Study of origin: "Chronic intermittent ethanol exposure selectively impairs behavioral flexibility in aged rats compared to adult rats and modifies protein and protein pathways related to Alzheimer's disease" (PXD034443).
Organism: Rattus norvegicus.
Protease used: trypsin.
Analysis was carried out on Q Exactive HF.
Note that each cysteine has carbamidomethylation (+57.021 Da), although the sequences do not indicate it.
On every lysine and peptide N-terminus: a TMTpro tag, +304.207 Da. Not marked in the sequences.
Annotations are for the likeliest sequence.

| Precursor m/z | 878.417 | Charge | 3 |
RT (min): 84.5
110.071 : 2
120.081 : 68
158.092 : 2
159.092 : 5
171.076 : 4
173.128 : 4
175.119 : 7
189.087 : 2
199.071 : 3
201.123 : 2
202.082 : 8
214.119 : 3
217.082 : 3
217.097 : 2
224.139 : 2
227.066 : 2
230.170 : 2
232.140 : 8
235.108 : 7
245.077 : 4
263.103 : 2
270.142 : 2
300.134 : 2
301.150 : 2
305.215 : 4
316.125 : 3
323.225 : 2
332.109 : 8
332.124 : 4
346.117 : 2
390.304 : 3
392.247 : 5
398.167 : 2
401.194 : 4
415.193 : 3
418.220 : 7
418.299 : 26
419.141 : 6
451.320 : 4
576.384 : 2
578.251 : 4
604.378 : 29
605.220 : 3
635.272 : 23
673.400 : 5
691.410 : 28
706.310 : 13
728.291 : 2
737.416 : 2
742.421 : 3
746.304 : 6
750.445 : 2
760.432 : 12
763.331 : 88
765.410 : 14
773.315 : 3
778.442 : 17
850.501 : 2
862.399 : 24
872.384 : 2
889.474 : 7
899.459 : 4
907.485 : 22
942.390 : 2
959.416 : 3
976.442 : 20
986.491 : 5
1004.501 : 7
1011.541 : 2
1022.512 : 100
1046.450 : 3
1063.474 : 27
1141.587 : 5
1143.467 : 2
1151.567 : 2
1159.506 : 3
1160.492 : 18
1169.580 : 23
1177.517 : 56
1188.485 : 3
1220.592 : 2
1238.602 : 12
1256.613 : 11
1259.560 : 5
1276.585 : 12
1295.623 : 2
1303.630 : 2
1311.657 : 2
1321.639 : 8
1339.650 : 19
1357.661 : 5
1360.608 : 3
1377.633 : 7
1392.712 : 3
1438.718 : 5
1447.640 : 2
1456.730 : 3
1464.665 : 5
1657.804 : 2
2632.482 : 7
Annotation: y1 (175.119), y2 (232.140), y3 (418.220), y4 (578.251), y5 (635.272), y6 (706.310), y7 (763.331), y8 (862.399), y9 (976.442), y10 (1063.474), y11 (1177.517), y12 (1276.585), y13 (1377.633), y14 (1464.665), b1 (418.299), b2 (604.378), b3 (691.410), b4 (778.442), b5 (907.485), b6 (1022.512), b7 (1169.580), b8 (1256.613), b9 (1357.661), b10 (1456.730), b12 (1657.804), y1-NH3 (158.092), y3-NH3 (401.194), y7-NH3 (746.304), y9-NH3 (959.416), y10-NH3 (1046.450), y11-H2O (1159.506), y11-NH3 (1160.492), y12-NH3 (1259.560), y13-NH3 (1360.608), y14-NH3 (1447.640), b3-H2O (673.400), b4-H2O (760.432), b5-H2O (889.474), b6-H2O (1004.501), b7-H2O (1151.567), b8-H2O (1238.602), b9-H2O (1339.650), b10-H2O (1438.718), a1 (390.304), a2 (576.384), a4 (750.445), a7 (1141.587), internal ST-H2O (171.076), internal TV-CO (173.128), internal ST (189.087), internal SE-H2O (199.071), internal TV (201.123), internal NS (202.082), internal VN (214.119), internal SE (217.082), internal FS-H2O (217.097), internal ED-H2O (227.066), internal FS (235.108), internal ED (245.077), internal DF (263.103), internal VNS (301.150), internal NSN (316.125), internal SED (332.109), internal GAGC (346.117), internal VNSN (415.193), internal SSED (419.141), immonium F (120.081), immonium W (159.092), intact tag (305.215)
Top hit: LWSSEDFSTVNSNVGAGCWGR
How sure: confident, 99%
Also possible: -
Mods: only the fixed ones
Explained intensity: 89%
Cleavages seen: 20 of 20
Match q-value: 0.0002
Organism: Rattus norvegicus
Observed mass: 2632.229 Da
Stretches of unproven order: none